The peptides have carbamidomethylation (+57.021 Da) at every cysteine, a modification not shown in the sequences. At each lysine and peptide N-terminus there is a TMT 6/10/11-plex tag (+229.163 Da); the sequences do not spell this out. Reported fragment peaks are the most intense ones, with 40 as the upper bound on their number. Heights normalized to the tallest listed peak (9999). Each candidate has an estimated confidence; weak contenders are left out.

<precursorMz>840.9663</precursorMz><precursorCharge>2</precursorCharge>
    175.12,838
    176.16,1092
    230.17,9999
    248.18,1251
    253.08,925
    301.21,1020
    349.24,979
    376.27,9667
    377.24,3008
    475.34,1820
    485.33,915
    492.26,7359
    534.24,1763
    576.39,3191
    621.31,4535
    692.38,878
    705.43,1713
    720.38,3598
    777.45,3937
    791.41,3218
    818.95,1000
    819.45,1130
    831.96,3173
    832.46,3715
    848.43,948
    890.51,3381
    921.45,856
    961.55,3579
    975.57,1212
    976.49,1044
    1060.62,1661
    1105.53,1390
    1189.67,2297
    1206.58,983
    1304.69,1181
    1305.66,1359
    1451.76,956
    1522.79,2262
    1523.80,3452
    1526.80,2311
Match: FDEVAGQETVK (prob. 99%)
Monoisotopic mass: 1679.9136 Da
Error: +2.6 ppm
Protein: DNA polymerase III subunit gamma/tau (dnaX, A0ABX6NKG0)
Organism: Oceanidesulfovibrio marinus
Order not fixed by the main ion series: none
Fragment assignments: [(230.17, "whole tag"), (376.27, "y1"), (492.26, "b2"), (621.31, "b3"), (832.46, "prec-NH3(2+)"), (720.38, "b4"), (961.55, "y7"), (890.51, "y6"), (791.41, "b5"), (576.39, "y3"), (831.96, "prec-H2O(2+)"), (377.24, "b1"), (1189.67, "y9"), (475.34, "y2"), (705.43, "y4"), (1060.62, "y8"), (1105.53, "b8"), (1305.66, "b10"), (1304.69, "y10"), (976.49, "b7"), (1206.58, "b9"), (349.24, "a1"), (848.43, "b6"), (692.38, "a4")]

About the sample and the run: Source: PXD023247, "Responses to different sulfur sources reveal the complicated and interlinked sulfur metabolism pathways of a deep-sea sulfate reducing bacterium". Sample source (organism): Oceanidesulfovibrio marinus. Sample conditions: run type: fraction series; strain: CS1; material: cells. Enzyme used for proteolysis: trypsin. Spectra were acquired by HCD fragmentation; the instrument was Q Exactive Plus.